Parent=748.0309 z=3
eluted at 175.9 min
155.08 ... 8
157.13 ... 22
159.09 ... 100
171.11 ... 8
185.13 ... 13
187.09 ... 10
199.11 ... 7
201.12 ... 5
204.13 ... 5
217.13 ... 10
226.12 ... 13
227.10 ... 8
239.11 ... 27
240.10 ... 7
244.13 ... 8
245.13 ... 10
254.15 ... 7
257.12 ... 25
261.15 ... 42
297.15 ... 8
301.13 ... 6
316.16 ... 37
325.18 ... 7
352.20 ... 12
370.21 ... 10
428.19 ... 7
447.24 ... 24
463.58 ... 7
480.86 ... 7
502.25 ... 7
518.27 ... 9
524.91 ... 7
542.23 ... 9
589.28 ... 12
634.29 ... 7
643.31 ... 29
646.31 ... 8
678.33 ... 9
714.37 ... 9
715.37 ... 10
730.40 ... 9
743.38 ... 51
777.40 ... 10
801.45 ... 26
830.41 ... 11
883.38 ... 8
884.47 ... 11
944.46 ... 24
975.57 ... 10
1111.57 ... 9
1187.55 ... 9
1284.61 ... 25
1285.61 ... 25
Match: QQIPFAWSPGWNSPQAWNK
How sure: secure
Other candidates: n/a
PTMs: none; Elemental formula: C106H144N28O27; Calculated monoisotopic mass: 2241.0756 Da; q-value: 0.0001; Source protein: NADH-quinone oxidoreductase subunit G (nuoG, Q9I0J6); Taxon: Pseudomonas aeruginosa; Stretches of unproven order: P4-S8, G10-W11, P14-Q15, N18-K19
Peak assignments:
155.08  internal-PG
159.09  imm W
217.13  internal-PF-CO
226.12  internal-PQ
239.11  b2-H2O
240.10  b2-NH3
244.13  y2-NH3
245.13  internal-PF
257.12  b2
261.15  y2
297.15  internal-PQA
301.13  internal-WN
316.16  internal-PFA
352.20  b3-H2O
370.21  b3
428.19  internal-WSPG
447.24  y3
518.27  y4
542.23  internal-PGWNS
634.29  y11-NH3++
743.38  y6
830.41  y7
944.46  y8
1187.55  y10
1284.61  y11
1285.61  y11 iso1

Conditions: Biological source: Pseudomonas aeruginosa PAO1. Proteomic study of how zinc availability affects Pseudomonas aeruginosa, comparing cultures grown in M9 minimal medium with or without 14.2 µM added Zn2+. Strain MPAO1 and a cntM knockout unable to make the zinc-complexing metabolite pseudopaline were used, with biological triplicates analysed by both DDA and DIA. The sample: material: cells; medium: M9 minimal medium; time: 16 h (mid-log phase). The proteins had been digested by trypsin. Analysis was carried out on Q Exactive.